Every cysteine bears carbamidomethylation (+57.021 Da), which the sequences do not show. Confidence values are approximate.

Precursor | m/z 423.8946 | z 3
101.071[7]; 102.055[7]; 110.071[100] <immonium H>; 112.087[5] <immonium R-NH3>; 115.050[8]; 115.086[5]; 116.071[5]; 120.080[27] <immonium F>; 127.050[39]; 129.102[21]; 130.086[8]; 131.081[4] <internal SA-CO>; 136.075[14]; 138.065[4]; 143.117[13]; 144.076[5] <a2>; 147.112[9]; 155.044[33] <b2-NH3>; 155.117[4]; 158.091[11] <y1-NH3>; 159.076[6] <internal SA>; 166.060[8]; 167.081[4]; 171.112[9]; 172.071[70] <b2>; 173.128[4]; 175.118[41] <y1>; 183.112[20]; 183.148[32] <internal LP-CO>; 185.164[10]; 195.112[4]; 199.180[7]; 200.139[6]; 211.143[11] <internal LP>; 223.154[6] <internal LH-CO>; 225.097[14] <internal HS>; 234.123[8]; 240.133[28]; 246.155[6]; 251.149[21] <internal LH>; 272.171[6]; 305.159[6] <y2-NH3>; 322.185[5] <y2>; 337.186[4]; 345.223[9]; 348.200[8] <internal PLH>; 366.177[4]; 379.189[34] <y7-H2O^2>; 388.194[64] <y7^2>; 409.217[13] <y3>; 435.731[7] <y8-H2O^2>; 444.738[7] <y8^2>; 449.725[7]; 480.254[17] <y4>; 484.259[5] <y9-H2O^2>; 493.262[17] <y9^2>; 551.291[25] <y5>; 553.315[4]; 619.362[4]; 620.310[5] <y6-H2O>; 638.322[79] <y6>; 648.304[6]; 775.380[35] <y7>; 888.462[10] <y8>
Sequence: GNLPLHSAASFR (0.99)
Explained intensity: 71% | Backbone bonds with an ion: 10 of 11 | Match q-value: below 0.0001 | Protein: AAA+ ATPase domain-containing protein (PHATRDRAFT_42434, B7FR99) | Observed mass: 1268.662 Da | Order taken from the database: G1-N2

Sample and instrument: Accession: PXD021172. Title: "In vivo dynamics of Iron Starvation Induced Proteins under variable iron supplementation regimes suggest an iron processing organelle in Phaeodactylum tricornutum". This sample is of Phaeodactylum tricornutum origin. Conditions of this sample: material: cells. The peptides result from digestion with trypsin. Instrument used: Q Exactive Plus.